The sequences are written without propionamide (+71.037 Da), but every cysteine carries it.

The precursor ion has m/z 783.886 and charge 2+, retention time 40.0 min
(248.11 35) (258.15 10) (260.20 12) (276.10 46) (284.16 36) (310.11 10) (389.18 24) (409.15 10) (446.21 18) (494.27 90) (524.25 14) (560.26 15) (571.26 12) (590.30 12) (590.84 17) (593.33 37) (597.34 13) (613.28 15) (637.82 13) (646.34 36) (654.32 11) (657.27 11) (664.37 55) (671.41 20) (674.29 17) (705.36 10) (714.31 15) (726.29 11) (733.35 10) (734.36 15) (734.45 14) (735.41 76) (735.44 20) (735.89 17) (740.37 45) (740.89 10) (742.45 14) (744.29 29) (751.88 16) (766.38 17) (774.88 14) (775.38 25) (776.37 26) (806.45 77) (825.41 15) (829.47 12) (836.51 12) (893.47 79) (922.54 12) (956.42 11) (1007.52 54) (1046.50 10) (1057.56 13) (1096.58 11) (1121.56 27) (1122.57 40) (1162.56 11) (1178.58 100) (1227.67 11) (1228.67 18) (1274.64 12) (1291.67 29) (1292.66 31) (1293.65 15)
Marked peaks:
494.27: y4
593.33: y5 +V
664.37: y6 +A
735.41: y7 +A
806.45: y8 +A
893.47: y9 +S
1007.52: y10 +N
1121.56: y11 +N
1178.58: y12 +G
1291.67: y13 +I
646.34: y13++
733.35: y14++ +C
276.10: b2 +TC
389.18: b3 +I
446.21: b4 +G
560.26: b5 +N
674.29: b6 +N
671.41: y7-CH4SO
742.45: y8-CH4SO
829.47: y9-CH4SO
1057.56: y11-CH4SO
1227.67: y13-CH4SO
1274.64: y13-NH3
637.82: y13-NH3++
657.27: b6-NH3
744.29: b7-NH3
956.42: b10-H2O
248.11: a2
774.88: p-H2O++
775.38: p-NH3++
Best candidate: TCIGNNSAAAVSM[Oxidation]LK
Confidence: 0.99
Calculated mass: 1565.7542 Da
Share of listed intensity explained: 64%
Bonds covered: 11 of 14
Neutral mass: 1565.757 Da

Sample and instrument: The sample was obtained from Homo sapiens. Experimental condition: material: cerebral cortex; clinical group: Alzheimer disease; extract: sarkosyl-insoluble fraction. The sample was digested using trypsin. Tandem mass spectra were obtained on timsTOF Pro.